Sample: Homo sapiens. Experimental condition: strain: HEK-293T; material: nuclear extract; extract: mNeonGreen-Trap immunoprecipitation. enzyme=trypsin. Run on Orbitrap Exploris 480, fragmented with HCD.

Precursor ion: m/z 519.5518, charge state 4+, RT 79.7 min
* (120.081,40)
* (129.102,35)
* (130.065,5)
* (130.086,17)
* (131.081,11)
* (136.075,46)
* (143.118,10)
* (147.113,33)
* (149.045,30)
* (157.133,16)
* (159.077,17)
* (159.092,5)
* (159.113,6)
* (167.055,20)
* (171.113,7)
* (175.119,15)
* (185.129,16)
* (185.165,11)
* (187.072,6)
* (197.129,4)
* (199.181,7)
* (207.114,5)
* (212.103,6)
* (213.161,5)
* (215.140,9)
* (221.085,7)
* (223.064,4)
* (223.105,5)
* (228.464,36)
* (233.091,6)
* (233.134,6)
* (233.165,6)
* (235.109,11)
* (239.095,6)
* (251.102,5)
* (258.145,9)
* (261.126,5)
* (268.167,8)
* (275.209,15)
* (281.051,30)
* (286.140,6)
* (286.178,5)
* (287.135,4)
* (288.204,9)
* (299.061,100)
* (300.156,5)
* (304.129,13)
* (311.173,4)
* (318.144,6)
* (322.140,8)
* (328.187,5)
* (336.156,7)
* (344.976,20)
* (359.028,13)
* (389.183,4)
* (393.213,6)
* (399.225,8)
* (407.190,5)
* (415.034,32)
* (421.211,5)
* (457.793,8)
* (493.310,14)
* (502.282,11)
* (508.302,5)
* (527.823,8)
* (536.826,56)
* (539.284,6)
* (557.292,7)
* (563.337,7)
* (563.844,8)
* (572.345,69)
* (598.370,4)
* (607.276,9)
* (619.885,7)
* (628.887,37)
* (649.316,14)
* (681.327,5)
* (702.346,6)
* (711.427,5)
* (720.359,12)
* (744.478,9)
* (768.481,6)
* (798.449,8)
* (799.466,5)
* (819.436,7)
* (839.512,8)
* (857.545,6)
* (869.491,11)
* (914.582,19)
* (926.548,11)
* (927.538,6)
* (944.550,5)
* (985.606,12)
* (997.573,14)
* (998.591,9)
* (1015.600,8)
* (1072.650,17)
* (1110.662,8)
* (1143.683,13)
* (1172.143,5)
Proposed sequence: YSAVLDAVIASAGLLRAEKK - 0.99
Modifications: none | Precursor error: -0.3 ppm | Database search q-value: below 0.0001 | Source protein: 28S rRNA (cytosine-C(5))-methyltransferase (NSUN5, Q96P11) | Residues: 46-65 | Organism: Homo sapiens | Measured neutral mass: 2074.178 Da | Residues the ladder does not order: Y1-S2, L5-D6, L15-E18
Fragment matches:
| m/z | ion |
|---|---|
| 129.102 | y1-H2O+ |
| 130.086 | y1-NH3+ |
| 136.075 | immonium Y |
| 147.113 | y1+ |
| 223.105 | a2+ |
| 233.091 | b2-H2O+ |
| 251.102 | b2+ |
| 258.145 | internal SAV |
| 275.209 | y2+ |
| 286.140 | internal DAV |
| 287.135 | internal ASAG |
| 300.156 | internal LDA |
| 304.129 | b3-H2O+ |
| 322.140 | b3+ |
| 328.187 | internal VLD |
| 393.213 | a4+ |
| 399.225 | internal AVLD |
| 421.211 | b4+ |
| 457.793 | y8++ |
| 493.310 | y9++ |
| 527.823 | y10-H2O++ |
| 536.826 | y10++ |
| 563.337 | y11-H2O++ |
| 572.345 | y11++ |
| 619.885 | y12-H2O++ |
| 628.887 | y12++ |
| 649.316 | b6+ |
| 702.346 | b7-H2O+ |
| 720.359 | b7+ |
| 744.478 | y6+ |
| 819.436 | b8+ |
| 857.545 | y7+ |
| 914.582 | y8+ |
| 985.606 | y9+ |
| 1072.650 | y10+ |
| 1143.683 | y11+ |